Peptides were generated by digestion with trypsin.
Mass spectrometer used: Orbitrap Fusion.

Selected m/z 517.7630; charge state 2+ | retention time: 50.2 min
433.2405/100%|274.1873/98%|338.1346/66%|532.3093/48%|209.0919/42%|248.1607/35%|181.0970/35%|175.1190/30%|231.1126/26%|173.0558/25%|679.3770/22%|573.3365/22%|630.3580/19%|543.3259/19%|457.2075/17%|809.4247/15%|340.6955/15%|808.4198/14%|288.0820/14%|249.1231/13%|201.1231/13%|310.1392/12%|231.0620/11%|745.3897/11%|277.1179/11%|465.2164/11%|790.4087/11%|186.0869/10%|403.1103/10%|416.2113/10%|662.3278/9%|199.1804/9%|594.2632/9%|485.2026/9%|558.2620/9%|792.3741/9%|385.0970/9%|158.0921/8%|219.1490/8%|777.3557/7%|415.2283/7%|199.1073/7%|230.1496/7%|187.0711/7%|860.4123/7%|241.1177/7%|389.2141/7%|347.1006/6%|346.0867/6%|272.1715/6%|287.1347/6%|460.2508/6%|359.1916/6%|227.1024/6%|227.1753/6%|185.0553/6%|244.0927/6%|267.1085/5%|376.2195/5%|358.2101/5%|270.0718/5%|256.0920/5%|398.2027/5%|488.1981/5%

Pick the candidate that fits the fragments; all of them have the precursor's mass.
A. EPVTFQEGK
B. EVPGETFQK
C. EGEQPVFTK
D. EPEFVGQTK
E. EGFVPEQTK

Answer D: EPEFVGQTK. Count of matched b and y ions: 2 for A, 0 for B, 2 for C, 7 for D and 3 for E.

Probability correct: 0.99
Ions assigned:
mz,ion
248.16,y2 +TK
376.22,y3 +Q
433.24,y4 +G
532.31,y5 +V
679.38,y6 +F
808.42,y7 +E
227.10,b2 +EP
230.15,y2-18
358.21,y3-18
359.19,y3-17
415.23,y4-18
416.21,y4-17
790.41,y7-18
209.09,b2-18
338.13,b3-18
485.20,b4-18
199.11,a2
287.13,int. GQT
Likely co-fragmented peptide: GDDDLGADVR, charge 2, m/z 516.73; its peaks: b2 173.06, y1 175.12, y2 274.19, b3 288.08, y3 389.21, b4 403.11, y4 460.25, y6 630.36, y8 860.41